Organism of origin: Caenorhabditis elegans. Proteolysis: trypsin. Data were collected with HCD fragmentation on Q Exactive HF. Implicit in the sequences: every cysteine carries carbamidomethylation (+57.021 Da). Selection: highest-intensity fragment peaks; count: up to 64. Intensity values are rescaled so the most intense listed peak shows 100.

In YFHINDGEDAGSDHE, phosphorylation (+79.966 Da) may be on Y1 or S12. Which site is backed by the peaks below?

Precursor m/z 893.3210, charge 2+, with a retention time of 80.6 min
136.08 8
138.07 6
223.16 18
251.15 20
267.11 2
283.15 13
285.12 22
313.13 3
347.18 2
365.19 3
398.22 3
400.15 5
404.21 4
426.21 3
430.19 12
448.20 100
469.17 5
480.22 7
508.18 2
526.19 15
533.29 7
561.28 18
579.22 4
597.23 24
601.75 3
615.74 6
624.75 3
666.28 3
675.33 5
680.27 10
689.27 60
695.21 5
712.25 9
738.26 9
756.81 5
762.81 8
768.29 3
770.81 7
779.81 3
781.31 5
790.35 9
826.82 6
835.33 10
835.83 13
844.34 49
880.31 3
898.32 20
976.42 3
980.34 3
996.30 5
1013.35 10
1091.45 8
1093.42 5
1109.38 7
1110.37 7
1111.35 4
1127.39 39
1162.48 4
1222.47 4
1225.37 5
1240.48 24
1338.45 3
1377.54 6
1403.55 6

Putting the modification on S12 matches b3 at 448.20, b4 at 561.28 and b6 at 790.35; putting it on Y1 does not. With the modification at S12, the peptide reads YFHINDGEDAGS(+79.97)DHE.

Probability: 99%
Marked peaks: 136.08 Y immonium; 223.16 int HI-CO; 251.15 int HI; 267.11 y2-H2O; 283.15 a2; 285.12 y2; 365.19 int HIN; 398.22 int FHI; 400.15 y3; 430.19 b3-H2O; 448.20 b3; 469.17 y4-H3PO4; 480.22 int HIND; 526.19 y5-H3PO4; 533.29 a4; 561.28 b4; 597.23 y6-H3PO4; 601.75 b11-NH3²⁺; 675.33 b5; 689.27 y13-H3PO4²⁺; 695.21 y6; 712.25 y7-H3PO4; 738.26 y13²⁺; 762.81 y14-H3PO4²⁺; 770.81 b14-H3PO4²⁺; 790.35 b6; 844.34 p-H3PO4²⁺; 898.32 y9-H3PO4; 976.42 b8; 996.30 y9; 1013.35 y10-H3PO4; 1091.45 b9; 1127.39 y11-H3PO4; 1162.48 b10; 1225.37 y11; 1240.48 y12-H3PO4; 1338.45 y12; 1377.54 y13-H3PO4; 1403.55 b13-H3PO4